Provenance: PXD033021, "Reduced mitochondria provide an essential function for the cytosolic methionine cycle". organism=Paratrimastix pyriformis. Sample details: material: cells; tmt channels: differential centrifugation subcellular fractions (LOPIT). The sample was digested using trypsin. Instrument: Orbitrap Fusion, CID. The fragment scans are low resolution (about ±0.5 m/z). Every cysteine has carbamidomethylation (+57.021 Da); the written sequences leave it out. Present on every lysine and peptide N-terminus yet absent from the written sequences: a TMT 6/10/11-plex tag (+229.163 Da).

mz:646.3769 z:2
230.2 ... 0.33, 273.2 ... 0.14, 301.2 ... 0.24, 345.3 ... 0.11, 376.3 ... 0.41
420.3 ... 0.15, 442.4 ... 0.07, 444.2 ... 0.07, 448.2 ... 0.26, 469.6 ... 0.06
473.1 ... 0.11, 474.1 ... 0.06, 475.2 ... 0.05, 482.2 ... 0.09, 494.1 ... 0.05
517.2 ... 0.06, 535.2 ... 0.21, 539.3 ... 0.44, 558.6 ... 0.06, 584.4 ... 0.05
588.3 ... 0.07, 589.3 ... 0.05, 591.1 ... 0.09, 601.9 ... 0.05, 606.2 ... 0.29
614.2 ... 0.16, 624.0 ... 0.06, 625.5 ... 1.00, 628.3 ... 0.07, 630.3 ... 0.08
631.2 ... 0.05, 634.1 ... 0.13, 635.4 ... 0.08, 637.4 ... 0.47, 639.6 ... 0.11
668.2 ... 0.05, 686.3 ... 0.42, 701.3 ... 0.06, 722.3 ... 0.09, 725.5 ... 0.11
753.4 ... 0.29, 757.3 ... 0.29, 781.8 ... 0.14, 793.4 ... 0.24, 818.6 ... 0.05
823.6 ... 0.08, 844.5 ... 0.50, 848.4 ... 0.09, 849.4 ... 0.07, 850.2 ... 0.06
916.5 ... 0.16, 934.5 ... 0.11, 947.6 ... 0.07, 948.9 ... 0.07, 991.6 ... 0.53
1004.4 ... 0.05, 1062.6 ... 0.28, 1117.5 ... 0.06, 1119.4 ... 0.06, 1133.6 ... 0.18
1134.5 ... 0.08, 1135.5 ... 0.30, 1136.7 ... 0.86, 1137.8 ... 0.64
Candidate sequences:
  AFSAFYK [almost certain]
PTMs: only the fixed ones
Elemental formula: C58[13C]8H96N10[15N]2O14
Precursor error: +1.1 ppm
Intensity explained: 42%
Cleavages seen: 6 of 6
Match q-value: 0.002
Order not shown by the fragments: none
Peaks accounted for:
ion	m/z
y6	991.6
y5	844.5
parent-H2O^2	637.4
y2	539.3
y3	686.3
y1	376.3
y4	757.3
b4	606.2
b5	753.4
b2	448.2
b1	301.2
b3	535.2
b6	916.5
a2	420.3
a1	273.2
b4-H2O	588.3
b3-H2O	517.2